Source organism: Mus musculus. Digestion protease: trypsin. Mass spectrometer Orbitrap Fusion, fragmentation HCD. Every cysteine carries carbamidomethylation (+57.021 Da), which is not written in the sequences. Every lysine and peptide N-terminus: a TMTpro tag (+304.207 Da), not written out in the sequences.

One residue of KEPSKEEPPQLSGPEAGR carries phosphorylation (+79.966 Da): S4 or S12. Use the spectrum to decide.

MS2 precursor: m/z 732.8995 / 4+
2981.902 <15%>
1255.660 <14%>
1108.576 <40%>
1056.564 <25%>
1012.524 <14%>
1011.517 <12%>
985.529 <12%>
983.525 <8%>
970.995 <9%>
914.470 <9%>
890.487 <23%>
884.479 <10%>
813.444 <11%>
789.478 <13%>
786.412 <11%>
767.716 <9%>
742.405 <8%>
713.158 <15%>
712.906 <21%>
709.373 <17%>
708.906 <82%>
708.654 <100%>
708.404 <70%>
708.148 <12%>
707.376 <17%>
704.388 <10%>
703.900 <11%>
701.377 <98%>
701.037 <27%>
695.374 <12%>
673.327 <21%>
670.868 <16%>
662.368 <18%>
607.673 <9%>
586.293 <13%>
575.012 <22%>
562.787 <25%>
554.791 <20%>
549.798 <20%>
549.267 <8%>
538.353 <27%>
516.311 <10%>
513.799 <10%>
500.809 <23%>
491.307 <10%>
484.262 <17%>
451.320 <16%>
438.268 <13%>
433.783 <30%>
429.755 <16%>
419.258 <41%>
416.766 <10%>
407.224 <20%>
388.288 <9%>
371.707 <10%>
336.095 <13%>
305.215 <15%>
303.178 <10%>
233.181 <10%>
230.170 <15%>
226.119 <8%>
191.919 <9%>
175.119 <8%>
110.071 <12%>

y11^2 at 554.791, y7 at 673.327 and y11 at 1108.576 can be matched with the modification on S4, but not with it on S12. The site is S4, and the peptide is written KEPS[+79.9663]KEEPPQLSGPEAGR.

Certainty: near certain
Fragment annotation: {"175.119": "y1", "303.178": "y3", "305.215": "tag ion", "433.783": "b2^2", "554.791": "y11^2", "586.293": "y6", "607.673": "b7^3", "673.327": "y7", "708.404": "prec-98^4", "708.654": "prec-98^4 isotope", "708.906": "prec-98^4 2nd isotope", "786.412": "y8", "914.470": "y9", "1011.517": "y10", "1012.524": "y10 isotope", "1108.576": "y11"}